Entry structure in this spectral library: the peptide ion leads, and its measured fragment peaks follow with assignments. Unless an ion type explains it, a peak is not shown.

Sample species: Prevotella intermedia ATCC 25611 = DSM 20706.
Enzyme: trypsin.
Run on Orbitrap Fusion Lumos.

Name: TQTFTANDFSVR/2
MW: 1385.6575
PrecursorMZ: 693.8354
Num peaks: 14
120.0805 26 imm F
175.1188 26 y1
212.1026 13 b2-18
230.1136 72 b2
313.1510 16 b3-18
331.1616 15 b3
361.2204 9 y3
508.2897 27 y4
684.8356 11 precursor-18^2+
737.3573 32 y6
808.3944 40 y7
909.4435 66 y8
1056.5117 43 y9
1157.5609 100 y10
Reliability: 99%

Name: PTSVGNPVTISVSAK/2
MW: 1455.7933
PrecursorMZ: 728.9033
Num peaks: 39
129.1020 17 y1-18
130.0860 8 y1-17
147.1126 16 y1
159.1126 8 int(SV-28)
171.1126 35 a2
181.0970 17 b2-18
187.1076 10 int(SV)
199.1076 34 b2
201.1233 5 y2-17
218.1498 7 y2
268.1292 49 b3-18
280.1654 8 int(PVT-18)
286.1398 24 b3
298.1760 7 int(PVT)
305.1819 21 y3
357.2133 15 a4
358.1725 6 int(SVGN)
367.1978 18 b4-18
368.1959 5 int(VGNP)
385.2084 8 b4
404.2504 11 y4
411.2600 5 int(PVTI)
424.2192 7 b5-18
442.2299 6 b5
451.2715 7 y9^2+
491.2823 37 y5
498.2923 5 int(PVTIS)
538.2632 4 b6-18
539.2471 8 b6-17
556.2727 15 b6
604.3672 13 y6
705.4140 28 y7
804.4811 8 y8
901.5342 100 y9
1015.5771 14 y10
1072.5979 45 y11
1171.6653 12 y12
1258.6979 22 y13
1359.7449 8 y14
Reliability: 99%